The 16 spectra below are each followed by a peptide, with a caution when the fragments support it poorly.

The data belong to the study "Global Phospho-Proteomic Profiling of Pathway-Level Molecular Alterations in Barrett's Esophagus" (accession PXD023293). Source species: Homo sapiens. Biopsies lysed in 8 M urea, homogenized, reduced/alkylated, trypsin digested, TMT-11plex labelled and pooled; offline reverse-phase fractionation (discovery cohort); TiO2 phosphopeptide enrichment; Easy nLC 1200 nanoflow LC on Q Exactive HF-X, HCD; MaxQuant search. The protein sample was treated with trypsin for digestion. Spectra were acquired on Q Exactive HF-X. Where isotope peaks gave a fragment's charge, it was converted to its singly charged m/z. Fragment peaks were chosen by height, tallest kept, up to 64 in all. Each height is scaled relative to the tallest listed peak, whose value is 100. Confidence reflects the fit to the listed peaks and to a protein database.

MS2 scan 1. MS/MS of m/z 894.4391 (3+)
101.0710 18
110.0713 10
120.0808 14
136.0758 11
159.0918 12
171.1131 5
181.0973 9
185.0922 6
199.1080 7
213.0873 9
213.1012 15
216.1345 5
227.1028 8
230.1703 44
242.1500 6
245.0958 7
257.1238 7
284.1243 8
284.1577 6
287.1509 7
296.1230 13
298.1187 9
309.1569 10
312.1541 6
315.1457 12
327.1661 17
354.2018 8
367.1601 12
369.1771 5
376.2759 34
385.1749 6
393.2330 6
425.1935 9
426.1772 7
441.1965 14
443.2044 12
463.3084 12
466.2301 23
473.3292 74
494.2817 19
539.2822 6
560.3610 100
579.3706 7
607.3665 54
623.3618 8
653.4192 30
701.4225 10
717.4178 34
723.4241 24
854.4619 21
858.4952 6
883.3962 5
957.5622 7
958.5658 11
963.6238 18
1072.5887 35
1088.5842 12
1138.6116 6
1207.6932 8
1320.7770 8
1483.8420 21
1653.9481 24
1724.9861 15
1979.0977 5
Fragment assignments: 376.28 is y1, 463.31 is y2, 560.36 is y3, 723.42 is y4, 854.46 is y5, 1138.61 is y9, 315.15 is b2, 443.20 is b3, 883.40 is b7, 298.12 is b2-NH3, 425.19 is b3-H2O, 426.18 is b3-NH3, 101.07 is a1, 287.15 is a2, 312.15 is internal-PDV, 441.20 is internal-PDVE, 120.08 is imm(F), 136.08 is imm(Y), 159.09 is imm(W), 230.17 is tag ion
ID: QWQPDVEWAQQFGGAVMYPSK(+229.16) (0.90)

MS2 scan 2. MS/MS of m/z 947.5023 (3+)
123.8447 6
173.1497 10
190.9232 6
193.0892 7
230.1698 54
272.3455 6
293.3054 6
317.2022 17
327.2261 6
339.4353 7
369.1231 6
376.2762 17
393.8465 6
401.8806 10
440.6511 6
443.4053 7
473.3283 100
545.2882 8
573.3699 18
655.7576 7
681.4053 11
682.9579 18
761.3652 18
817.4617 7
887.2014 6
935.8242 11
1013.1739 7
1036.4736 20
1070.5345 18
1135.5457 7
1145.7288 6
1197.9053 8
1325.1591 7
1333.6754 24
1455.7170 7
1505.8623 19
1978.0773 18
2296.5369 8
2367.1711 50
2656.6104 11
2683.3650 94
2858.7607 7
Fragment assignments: 376.28 is y1, 473.33 is y2, 1145.73 is y6, 573.37 is y6++, 681.41 is y8++, 1505.86 is y10, 817.46 is y11++, 1978.08 is y15, 317.20 is b1, 545.29 is b3, 761.37 is b5, 1036.47 is b8, 1135.55 is b9, 2367.17 is b19, 230.17 is tag ion
ID: (+229.16)-SNNSETSSVAQSGSESK(+229.16)VEPK(+229.16) isolated at M+1 (0.99)

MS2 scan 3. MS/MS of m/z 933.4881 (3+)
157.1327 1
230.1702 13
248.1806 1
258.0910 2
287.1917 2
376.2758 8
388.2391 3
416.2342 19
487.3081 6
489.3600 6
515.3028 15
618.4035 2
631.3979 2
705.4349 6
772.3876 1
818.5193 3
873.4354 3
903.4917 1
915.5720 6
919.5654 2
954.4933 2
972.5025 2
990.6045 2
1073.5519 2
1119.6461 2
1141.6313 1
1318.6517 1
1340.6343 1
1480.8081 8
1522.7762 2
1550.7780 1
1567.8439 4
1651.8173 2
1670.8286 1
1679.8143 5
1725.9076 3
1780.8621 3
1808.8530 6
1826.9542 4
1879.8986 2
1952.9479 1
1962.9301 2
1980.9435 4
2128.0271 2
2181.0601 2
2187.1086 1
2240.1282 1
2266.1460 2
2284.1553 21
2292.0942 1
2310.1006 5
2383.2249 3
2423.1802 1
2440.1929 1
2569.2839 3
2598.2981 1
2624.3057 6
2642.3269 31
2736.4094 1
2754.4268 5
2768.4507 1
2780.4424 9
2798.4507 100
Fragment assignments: 376.28 is y1, 489.36 is y2, 618.40 is y3, 705.43 is y4, 818.52 is y5, 919.57 is y6, 990.60 is y7, 1119.65 is y8, 1480.81 is y11, 1567.84 is y12, 1725.91 is y14, 1826.95 is y15, 2187.11 is y18, 2284.16 is y19, 2383.22 is y20, 287.19 is b1, 416.23 is b2, 515.30 is b3, 772.39 is b5, 873.44 is b6, 972.50 is b7, 1073.55 is b8, 1318.65 is b11, 1679.81 is b14, 1808.85 is b15, 1879.90 is b16, 1980.94 is b17, 2181.06 is b19, 2310.10 is b20, 2423.18 is b21, 2266.15 is y19-H2O, 954.49 is b7-H2O, 1962.93 is b17-H2O, 2292.09 is b20-H2O, 388.24 is a2, 487.31 is a3, 1651.82 is a14, 1780.86 is a15, 1952.95 is a17, 2798.45 is parent, 258.09 is internal-PC(+57.02), 230.17 is tag ion
ID: (+229.16)-GEVPC(+57.02)TVTSASPLEEATLSELK(+229.16) with a sodium ion in place of a proton (+21.982 Da); the site is not settled (0.90)

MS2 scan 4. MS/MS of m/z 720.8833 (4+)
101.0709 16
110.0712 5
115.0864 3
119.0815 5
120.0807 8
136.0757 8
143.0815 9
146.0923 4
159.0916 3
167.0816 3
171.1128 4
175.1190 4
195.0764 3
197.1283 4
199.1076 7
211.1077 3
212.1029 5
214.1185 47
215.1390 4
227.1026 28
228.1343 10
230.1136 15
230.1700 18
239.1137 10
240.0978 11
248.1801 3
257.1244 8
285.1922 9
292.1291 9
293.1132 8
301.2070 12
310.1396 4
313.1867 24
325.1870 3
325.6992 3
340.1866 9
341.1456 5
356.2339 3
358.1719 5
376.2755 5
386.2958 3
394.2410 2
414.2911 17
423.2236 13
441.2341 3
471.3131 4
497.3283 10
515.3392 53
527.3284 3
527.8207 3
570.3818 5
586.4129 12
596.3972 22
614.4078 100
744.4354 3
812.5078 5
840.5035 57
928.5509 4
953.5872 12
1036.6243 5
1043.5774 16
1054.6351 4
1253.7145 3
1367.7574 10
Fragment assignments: 175.12 is y1, 744.44 is y8, 928.55 is b4, 1043.58 is b5, 1253.71 is b7, 1367.76 is b8, 120.08 is imm(F), 136.08 is imm(Y), 230.17 is tag ion
ID: (+229.16)-EK(+229.16)PDDPLNYFLGGC(+57.02)AGGLTLGAR isolated at M+1 (0.75)

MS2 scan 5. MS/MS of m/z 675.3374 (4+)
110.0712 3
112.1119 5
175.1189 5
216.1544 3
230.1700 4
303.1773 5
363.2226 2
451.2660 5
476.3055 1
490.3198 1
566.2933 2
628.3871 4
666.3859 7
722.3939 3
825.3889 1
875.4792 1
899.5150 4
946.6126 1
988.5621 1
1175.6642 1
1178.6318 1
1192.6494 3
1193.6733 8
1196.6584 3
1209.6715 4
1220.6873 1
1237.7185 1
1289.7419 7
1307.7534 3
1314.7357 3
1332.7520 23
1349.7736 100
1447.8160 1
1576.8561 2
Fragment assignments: 175.12 is y1, 303.18 is y2, 825.39 is y6, 946.61 is b4, 1220.69 is b6, 1447.82 is b8, 1576.86 is b9, 110.07 is imm(H), 230.17 is tag ion
ID: (+229.16)-YK(+229.16)PVC(+57.02)NQVEC(+57.02)HPYFN(+0.98)QR (0.85)

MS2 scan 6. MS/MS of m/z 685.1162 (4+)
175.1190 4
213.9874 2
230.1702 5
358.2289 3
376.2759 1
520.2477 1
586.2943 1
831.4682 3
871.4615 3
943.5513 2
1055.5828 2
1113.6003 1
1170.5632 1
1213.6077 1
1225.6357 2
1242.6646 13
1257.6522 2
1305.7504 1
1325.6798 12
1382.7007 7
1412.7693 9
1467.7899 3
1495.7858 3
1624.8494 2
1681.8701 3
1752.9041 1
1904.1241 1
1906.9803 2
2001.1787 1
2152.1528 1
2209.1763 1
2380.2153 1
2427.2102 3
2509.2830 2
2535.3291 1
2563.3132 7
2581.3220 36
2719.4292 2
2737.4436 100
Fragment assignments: 175.12 is y1, 586.29 is y6, 943.55 is y7, 1113.60 is y20++, 2380.22 is y22, 358.23 is b2, 2152.15 is b18, 2209.18 is b19, 2563.31 is b23, 2535.33 is a23, 2737.44 is parent, 230.17 is tag ion
ID: (+229.16)-GAPGNRGFP(+15.99)GQDGLAGPK(+229.16)GAPGER (0.15) / (+229.16)-GAP(+15.99)GNRGFPGQDGLAGPK(+229.16)GAPGER (0.15) / (+229.16)-GAPGNRGFPGQDGLAGP(+15.99)K(+229.16)GAPGER (0.05)

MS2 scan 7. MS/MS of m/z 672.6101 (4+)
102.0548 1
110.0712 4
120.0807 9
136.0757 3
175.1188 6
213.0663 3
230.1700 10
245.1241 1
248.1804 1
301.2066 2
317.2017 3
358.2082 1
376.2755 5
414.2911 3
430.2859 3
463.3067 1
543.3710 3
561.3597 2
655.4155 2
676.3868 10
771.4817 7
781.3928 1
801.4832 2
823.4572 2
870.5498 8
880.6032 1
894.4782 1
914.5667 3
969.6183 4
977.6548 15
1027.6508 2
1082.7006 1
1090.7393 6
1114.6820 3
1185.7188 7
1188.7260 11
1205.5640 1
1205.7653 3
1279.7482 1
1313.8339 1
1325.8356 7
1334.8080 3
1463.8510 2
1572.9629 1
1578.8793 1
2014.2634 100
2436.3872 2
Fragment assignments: 376.28 is y1, 880.60 is y3, 977.65 is y4, 1090.74 is y5, 1205.77 is y6, 1334.81 is y7, 1463.85 is y8, 1578.88 is y9, 301.21 is b1, 414.29 is b2, 561.36 is b3, 676.39 is b4, 823.46 is b5, 102.05 is imm(E), 120.08 is imm(F), 230.17 is tag ion
ID: (+229.16)-ALFDFN(+0.98)GNDEEDLPFK(+229.16)K(+229.16) (0.75) / (+229.16)-ALFDFNGN(+0.98)DEEDLPFK(+229.16)K(+229.16) (0.20)

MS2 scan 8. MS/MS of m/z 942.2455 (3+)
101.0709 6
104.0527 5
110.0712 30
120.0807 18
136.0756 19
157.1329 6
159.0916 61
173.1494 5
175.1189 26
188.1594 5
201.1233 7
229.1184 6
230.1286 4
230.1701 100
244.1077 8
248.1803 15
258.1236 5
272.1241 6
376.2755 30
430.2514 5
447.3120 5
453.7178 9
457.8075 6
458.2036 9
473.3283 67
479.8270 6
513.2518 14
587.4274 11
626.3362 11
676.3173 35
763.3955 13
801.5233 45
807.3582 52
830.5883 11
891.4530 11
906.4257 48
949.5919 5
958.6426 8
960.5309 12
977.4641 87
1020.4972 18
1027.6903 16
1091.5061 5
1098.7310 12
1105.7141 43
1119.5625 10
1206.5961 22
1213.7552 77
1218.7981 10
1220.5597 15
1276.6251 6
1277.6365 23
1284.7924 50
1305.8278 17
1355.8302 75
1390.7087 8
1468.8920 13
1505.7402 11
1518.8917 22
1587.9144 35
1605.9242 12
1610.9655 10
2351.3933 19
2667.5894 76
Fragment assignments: 376.28 is y1, 473.33 is y2, 830.59 is y3, 958.64 is y4, 479.83 is y4++, 1105.71 is y5, 1218.80 is y6, 1305.83 is y7, 1468.89 is y8, 1610.97 is y10, 587.43 is b1, 801.52 is b3, 457.81 is b4++, 1027.69 is b5, 1098.73 is b6, 1213.76 is b7, 1284.79 is b8, 1355.83 is b9, 1518.89 is b10, 1605.92 is b11, 2351.39 is b15, 1587.91 is b11-H2O, 201.12 is internal-SI, 229.12 is internal-DI, 101.07 is imm(Q), 120.08 is imm(F), 136.08 is imm(Y), 230.17 is tag ion
ID: (+229.16)-K(+229.16)VDIIADAAYSIFQK(+229.16)PK(+229.16) isolated at M+1 (0.99)

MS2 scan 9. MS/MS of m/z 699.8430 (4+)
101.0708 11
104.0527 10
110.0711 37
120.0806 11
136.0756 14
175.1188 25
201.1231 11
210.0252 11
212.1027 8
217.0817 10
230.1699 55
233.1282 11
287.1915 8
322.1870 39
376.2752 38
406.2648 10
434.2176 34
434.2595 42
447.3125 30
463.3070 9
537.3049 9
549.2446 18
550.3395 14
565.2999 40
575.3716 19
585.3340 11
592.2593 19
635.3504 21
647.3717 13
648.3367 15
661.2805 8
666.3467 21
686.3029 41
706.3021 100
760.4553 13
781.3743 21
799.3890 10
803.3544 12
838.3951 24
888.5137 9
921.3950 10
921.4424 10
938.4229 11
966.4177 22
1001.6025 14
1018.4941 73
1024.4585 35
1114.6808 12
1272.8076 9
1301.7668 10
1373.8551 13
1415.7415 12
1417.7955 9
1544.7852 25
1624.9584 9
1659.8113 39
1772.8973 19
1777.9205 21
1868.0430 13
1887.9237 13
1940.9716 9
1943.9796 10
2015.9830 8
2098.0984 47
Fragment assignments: 175.12 is y1, 434.22 is y3, 549.24 is y4, 686.30 is y5, 799.39 is y6, 1415.74 is y9, 1544.79 is y10, 1659.81 is y11, 1772.90 is y12, 1887.92 is y13, 2015.98 is y15, 287.19 is b1, 434.26 is b2, 565.30 is b3, 666.35 is b4, 781.37 is b5, 838.40 is b6, 1024.46 is b8, 648.34 is b4-H2O, 406.26 is a2, 537.30 is a3, 217.08 is internal-TN(+0.98), 104.05 is imm(M), 110.07 is imm(H), 120.08 is imm(F), 230.17 is tag ion
ID: (+229.16)-GFMTN(+0.98)GADIDEC(+57.02)K(+229.16)VIHDVC(+57.02)R (0.99)

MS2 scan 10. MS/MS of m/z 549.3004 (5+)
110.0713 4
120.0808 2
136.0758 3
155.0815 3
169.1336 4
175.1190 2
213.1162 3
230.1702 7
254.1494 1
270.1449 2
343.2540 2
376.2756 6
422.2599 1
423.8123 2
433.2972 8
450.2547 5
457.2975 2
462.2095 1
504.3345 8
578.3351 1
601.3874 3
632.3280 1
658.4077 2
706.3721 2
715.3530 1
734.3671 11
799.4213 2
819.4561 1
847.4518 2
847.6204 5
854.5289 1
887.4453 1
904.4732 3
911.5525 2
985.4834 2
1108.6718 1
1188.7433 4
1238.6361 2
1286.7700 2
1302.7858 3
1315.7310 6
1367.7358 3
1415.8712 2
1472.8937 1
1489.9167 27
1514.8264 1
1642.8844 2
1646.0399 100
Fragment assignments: 376.28 is y1, 433.30 is y2, 504.33 is y3, 601.39 is y4, 658.41 is y5, 854.53 is y7, 911.55 is y8, 1315.73 is y12, 1514.83 is y15, 1642.88 is y17, 450.25 is b2, 734.37 is b5, 847.45 is b6, 904.47 is b7, 887.45 is b7-NH3, 422.26 is a2, 706.37 is a5, 819.46 is a6, 254.15 is internal-GPV, 462.21 is internal-P(+15.99)GPHG, 110.07 is imm(H), 136.08 is imm(Y), 230.17 is tag ion
ID: (+229.16)-GYP(+15.99)GNIGPVGAAGAP(+15.99)GPHGPVGPAGK(+229.16) (0.70)

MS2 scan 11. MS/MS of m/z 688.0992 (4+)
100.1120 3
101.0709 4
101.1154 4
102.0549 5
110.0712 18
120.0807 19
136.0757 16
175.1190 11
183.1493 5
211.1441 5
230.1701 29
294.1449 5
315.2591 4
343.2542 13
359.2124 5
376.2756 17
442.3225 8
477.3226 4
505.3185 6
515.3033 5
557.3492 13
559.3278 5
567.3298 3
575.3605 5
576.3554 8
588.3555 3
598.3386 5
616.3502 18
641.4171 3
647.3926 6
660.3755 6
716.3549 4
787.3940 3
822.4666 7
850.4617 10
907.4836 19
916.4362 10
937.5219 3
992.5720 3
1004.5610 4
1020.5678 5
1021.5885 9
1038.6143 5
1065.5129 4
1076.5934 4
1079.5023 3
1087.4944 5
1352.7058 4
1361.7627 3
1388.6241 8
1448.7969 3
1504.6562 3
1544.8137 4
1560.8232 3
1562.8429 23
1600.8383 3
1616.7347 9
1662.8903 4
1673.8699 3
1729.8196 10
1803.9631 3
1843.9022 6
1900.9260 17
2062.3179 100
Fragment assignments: 175.12 is y1, 1065.51 is y10, 1388.62 is y13, 1616.73 is y15, 1729.82 is y16, 359.21 is b1, 515.30 is b3, 616.35 is b4, 850.46 is b6, 907.48 is b7, 1020.57 is b8, 567.33 is b9++, 1361.76 is b11, 1448.80 is b12, 598.34 is b4-H2O, 588.36 is a4, 822.47 is a6, 992.57 is a8, 102.05 is imm(E), 110.07 is imm(H), 120.08 is imm(F), 230.17 is tag ion
ID: (+229.16)-EVGTPHGIILDSVDAAFIC(+57.02)PGSSR, carrying a sodium ion in place of a proton (+21.982 Da) at an undetermined site (0.40)

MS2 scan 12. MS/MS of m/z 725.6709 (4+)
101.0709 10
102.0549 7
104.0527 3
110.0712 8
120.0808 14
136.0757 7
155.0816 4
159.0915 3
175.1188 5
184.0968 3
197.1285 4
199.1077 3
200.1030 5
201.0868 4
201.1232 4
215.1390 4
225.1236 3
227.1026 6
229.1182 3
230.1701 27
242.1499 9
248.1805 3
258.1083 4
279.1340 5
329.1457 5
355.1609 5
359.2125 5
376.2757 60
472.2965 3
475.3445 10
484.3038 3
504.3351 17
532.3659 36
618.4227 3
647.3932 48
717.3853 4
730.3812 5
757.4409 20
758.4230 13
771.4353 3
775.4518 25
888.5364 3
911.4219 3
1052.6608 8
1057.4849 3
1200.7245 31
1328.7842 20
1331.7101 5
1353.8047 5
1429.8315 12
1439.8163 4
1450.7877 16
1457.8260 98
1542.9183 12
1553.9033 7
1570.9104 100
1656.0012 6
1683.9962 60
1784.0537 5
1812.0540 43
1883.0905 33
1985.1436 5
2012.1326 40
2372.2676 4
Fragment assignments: 376.28 is y1, 475.34 is y2, 532.37 is y3, 647.39 is y4, 775.45 is y5, 888.54 is y6, 359.21 is b1, 472.30 is b2, 730.38 is b4, 1200.72 is b6, 1328.78 is b7, 1457.83 is b8, 1570.91 is b9, 1684.00 is b10, 1812.05 is b11, 1883.09 is b12, 2012.13 is b13, 758.42 is y5-NH3, 1439.82 is b8-H2O, 1429.83 is a8, 1542.92 is a9, 1656.00 is a10, 1784.05 is a11, 200.10 is internal-QA, 201.09 is internal-AE, 242.15 is internal-IQ, 258.11 is internal-QE, 329.15 is internal-QAE, 101.07 is imm(Q), 102.05 is imm(E), 230.17 is tag ion
ID: (+229.16)-EIEELK(+229.16)QELIQAEIQN(+0.98)GVK(+229.16) (0.99)

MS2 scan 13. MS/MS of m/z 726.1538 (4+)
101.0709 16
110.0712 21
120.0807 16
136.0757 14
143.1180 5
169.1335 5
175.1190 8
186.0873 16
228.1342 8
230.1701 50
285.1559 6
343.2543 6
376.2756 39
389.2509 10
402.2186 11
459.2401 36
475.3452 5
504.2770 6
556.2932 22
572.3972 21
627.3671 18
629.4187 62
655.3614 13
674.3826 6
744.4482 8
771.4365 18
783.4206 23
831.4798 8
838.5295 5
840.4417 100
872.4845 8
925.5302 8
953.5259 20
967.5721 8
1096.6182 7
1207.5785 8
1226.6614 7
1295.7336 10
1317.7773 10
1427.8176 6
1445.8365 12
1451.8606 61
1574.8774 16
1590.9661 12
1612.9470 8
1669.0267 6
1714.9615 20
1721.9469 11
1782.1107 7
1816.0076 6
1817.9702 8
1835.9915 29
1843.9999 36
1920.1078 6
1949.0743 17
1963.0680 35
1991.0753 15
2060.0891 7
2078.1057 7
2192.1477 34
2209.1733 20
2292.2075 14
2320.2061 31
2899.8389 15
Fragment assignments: 376.28 is y1, 475.35 is y2, 572.40 is y3, 629.42 is y4, 744.45 is y5, 831.48 is y6, 1317.78 is y8, 1445.84 is y9, 1574.88 is y10, 1721.95 is y11, 1835.99 is y12, 1949.07 is y13, 402.22 is b2, 459.24 is b3, 556.29 is b4, 655.36 is b5, 783.42 is b6, 840.44 is b7, 953.53 is b8, 1427.82 is y9-H2O, 1817.97 is y12-H2O, 627.37 is a5, 925.53 is a8, 186.09 is internal-QG, 228.13 is internal-VQ, 285.16 is internal-VQG, 101.07 is imm(Q), 120.08 is imm(F), 230.17 is tag ion
ID: (+229.16)-GDGPVQGIINFEQK(+229.16)ESN(+0.98)GPVK(+229.16) (0.99)

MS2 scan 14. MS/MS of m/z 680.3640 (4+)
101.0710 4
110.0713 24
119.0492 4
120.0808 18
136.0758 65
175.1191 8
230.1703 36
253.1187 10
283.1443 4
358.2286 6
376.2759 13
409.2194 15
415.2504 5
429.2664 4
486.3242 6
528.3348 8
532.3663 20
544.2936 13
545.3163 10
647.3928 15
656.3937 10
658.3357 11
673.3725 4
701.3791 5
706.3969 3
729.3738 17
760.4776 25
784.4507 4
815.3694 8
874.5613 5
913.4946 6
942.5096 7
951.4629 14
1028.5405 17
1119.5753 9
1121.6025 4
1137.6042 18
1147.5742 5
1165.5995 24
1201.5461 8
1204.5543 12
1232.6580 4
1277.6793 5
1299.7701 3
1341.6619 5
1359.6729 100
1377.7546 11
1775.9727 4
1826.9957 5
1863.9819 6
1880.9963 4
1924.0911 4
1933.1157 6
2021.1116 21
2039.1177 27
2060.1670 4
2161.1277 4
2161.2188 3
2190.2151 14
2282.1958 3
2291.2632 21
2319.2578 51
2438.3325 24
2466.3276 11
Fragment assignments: 253.12 is y2, 1827.00 is y11, 358.23 is b1, 429.27 is b2, 544.29 is b3, 658.34 is b5, 729.37 is b6, 1377.75 is b9, 1933.12 is b12, 2190.22 is b14, 2319.26 is b15, 2466.33 is b16, 701.38 is a6, 2291.26 is a15, 2438.33 is a16, 942.51 is internal-PTK(+229.16)QEE, 101.07 is imm(Q), 120.08 is imm(F), 136.08 is imm(Y), 230.17 is tag ion
ID: (+229.16)-QAN(+0.98)GGAYQK(+229.16)PTK(+229.16)QEEFYA (0.99)

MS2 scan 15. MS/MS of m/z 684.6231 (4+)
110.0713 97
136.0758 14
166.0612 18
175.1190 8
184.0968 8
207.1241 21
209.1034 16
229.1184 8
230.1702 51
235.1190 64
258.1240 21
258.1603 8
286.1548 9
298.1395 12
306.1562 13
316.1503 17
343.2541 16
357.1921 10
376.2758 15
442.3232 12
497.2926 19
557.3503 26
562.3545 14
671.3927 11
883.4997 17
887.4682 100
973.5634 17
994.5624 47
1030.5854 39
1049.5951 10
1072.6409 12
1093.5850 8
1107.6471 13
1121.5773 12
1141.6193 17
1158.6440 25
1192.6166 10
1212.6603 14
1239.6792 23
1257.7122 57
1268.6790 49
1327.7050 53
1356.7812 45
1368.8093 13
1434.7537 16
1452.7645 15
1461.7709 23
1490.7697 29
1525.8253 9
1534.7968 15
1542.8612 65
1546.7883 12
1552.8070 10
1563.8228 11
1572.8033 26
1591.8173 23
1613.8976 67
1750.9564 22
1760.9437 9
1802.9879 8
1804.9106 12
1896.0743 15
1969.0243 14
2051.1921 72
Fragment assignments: 175.12 is y1, 973.56 is y7, 1030.59 is y8, 1158.64 is y9, 1257.71 is y10, 1356.78 is y11, 1542.86 is y12, 1613.90 is y13, 1750.96 is y14, 343.25 is b1, 442.32 is b2, 557.35 is b3, 671.39 is b4, 887.47 is b6, 1121.58 is b8, 1192.62 is b9, 1141.62 is y9-NH3, 1525.83 is y12-NH3, 1093.59 is a8, 207.12 is internal-PH-CO, 209.10 is internal-HA, 235.12 is internal-PH, 258.12 is internal-AW, 258.16 is internal-WV-CO, 286.15 is internal-WV, 306.16 is internal-PHA, 357.19 is internal-AWV, 110.07 is imm(H), 230.17 is tag ion
ID: (+229.16)-LVDNTDPHAWVVQGPGGETK(+229.16)R isolated at M+1 (0.99)

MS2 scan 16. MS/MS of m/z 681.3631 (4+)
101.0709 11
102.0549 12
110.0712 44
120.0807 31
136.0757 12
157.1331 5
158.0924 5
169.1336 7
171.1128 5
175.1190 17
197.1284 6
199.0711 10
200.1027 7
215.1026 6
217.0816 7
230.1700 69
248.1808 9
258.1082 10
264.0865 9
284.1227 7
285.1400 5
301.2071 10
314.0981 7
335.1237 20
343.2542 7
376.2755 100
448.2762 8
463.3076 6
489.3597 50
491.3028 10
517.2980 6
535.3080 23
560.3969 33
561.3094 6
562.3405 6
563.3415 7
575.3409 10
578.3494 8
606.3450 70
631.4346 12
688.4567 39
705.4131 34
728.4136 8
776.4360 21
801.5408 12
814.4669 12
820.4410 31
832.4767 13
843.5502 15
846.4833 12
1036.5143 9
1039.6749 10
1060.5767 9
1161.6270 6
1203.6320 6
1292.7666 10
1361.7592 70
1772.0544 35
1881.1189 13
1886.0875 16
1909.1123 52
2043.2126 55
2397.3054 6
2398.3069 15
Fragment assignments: 376.28 is y1, 489.36 is y2, 560.40 is y3, 631.43 is y4, 688.46 is y5, 801.54 is y6, 301.21 is b1, 448.28 is b2, 535.31 is b3, 606.35 is b4, 705.41 is b5, 820.44 is b6, 1036.51 is b8, 517.30 is b3-H2O, 578.35 is a4, 200.10 is internal-GAA, 101.07 is imm(Q), 102.05 is imm(E), 120.08 is imm(F), 230.17 is tag ion
ID: (+229.16)-AFSAVDTDGN(+0.98)GTINAQELGAALK(+229.16) (0.75) / (+229.16)-AFSAVDTDGNGTIN(+0.98)AQELGAALK(+229.16) (0.15)